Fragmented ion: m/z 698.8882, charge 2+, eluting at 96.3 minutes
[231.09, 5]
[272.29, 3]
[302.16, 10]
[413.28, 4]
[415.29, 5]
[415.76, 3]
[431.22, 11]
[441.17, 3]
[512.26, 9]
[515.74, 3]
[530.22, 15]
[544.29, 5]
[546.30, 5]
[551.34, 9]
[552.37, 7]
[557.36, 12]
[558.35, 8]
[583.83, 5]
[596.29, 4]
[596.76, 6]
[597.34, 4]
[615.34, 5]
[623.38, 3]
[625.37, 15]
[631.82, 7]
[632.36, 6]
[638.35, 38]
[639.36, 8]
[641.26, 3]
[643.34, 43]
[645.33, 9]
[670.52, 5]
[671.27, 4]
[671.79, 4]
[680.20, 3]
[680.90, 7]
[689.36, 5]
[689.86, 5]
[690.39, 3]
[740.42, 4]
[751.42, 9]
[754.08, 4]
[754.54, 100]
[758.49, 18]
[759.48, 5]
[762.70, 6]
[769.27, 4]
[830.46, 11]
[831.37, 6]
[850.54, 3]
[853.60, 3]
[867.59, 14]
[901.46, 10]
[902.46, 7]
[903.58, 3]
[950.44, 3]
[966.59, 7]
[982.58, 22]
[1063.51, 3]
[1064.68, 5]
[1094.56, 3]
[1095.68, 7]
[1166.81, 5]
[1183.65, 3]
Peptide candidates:
  TEALDIPLLQQR	very strong
Modified residues: none | Calculated monoisotopic mass: 1395.7722 Da | Precursor error: -7.4 ppm | Explained intensity: 54% | Bonds covered: 9 of 11 | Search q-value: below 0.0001 | Protein: F-ATPase gamma subunit (AB1Y20_023323, A0AB34JGA5) | Position in protein: 126-137 | Observed mass: 1395.762 Da | Residues whose order the peaks leave open: T1-E2, Q11-R12
Fragment ions:
231.09	b2
302.16	b3
413.28	y3-H2O
415.29	b4
431.22	y3
512.26	b5-H2O
530.22	b5
544.29	y4
583.83	y10 2+
615.34	a6
625.37	b6-H2O
643.34	b6
689.86	precursor-H2O 2+
740.42	b7
754.54	y6
850.54	y7-NH3
853.60	b8
867.59	y7
966.59	b9
982.58	y8
1094.56	b10
1095.68	y9
1166.81	y10

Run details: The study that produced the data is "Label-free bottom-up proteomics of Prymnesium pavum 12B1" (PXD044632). Taxon: Prymnesium parvum. The sample: strain: 12B1; material: lyophilized cell pellet; extract: tryptic peptides (urea/SDS lysate). Cleaved with trypsin. Acquisition: CID on Orbitrap Fusion. Fragments were measured at unit resolution, so match them within 0.5 m/z.